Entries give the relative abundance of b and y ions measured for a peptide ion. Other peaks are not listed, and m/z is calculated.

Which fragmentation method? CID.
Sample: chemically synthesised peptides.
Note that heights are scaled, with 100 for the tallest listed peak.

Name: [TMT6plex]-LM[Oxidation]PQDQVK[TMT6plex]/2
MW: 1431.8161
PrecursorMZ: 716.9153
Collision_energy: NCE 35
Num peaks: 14
343.254 21 b1
376.276 22 y1
472.274 2 y6(2+)
475.344 8 y2
490.290 30 b2
545.792 4 y7(2+)
587.342 2 b3
603.403 100 y3
830.428 67 b5
846.488 2 y5
943.541 74 y6
958.487 3 b6
1057.555 14 b7
1090.576 16 y7

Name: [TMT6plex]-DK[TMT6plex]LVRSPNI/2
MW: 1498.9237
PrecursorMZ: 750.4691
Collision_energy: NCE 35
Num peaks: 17
343.198 3 y3
345.197 8 b1
430.230 1 y4
457.807 4 b4(2+)
535.858 14 b5(2+)
578.374 100 y8(2+)
579.374 13 b6(2+)
586.331 5 y5
627.900 5 b7(2+)
685.399 68 y6
702.455 4 b2
798.483 4 y7
815.539 4 b3
914.608 8 b4
1070.709 3 b5
1155.741 9 y8
1157.741 1 b6

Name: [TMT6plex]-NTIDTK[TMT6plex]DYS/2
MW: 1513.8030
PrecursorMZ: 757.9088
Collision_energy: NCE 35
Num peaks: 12
344.213 4 b1
445.261 5 b2
558.345 4 b3
566.342 4 b6(2+)
623.856 100 b7(2+)
673.372 37 b4
705.387 18 b8(2+)
741.398 3 y4
842.446 32 y5
957.473 8 y6
1070.557 4 y7
1171.604 5 y8

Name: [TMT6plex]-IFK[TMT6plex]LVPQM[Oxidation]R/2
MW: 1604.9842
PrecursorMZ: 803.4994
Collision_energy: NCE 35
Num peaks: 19
343.254 11 b1
450.213 1 y3
480.836 2 b4(2+)
490.323 4 b2
530.370 13 b5(2+)
547.266 48 y4
558.842 2 y7(2+)
632.376 11 y8(2+)
642.926 4 b7(2+)
646.334 9 y5
716.444 6 b8(2+)
759.418 14 y6
847.581 17 b3
960.665 23 b4
1059.733 100 b5
1116.676 5 y7
1263.745 12 y8
1284.844 4 b7
1431.880 7 b8